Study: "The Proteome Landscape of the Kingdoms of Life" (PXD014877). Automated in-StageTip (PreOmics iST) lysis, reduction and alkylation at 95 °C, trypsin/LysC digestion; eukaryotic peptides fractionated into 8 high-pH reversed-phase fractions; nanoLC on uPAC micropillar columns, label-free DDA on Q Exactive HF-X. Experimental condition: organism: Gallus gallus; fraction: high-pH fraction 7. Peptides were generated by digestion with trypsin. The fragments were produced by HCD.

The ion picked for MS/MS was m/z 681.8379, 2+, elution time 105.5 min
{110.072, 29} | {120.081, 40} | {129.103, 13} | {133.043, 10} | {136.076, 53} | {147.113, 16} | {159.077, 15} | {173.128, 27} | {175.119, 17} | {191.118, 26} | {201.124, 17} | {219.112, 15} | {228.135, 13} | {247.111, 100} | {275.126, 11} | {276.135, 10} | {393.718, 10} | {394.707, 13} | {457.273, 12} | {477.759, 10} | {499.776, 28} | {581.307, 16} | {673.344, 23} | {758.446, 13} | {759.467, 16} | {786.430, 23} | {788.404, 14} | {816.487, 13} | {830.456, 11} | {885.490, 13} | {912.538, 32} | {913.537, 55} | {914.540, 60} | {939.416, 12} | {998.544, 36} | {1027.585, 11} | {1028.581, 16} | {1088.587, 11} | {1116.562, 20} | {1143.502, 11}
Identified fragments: y2 (247.111), imm H (110.072), b7 (786.430), b6 (673.344), b10 (1116.562), b8 (885.490), b2 (275.126), imm C(cam) (133.043), b7 2+ (393.718)
Call: HHSTPLIVC(+57.02)APM
How sure: moderate
Neutral mass: 1361.661 Da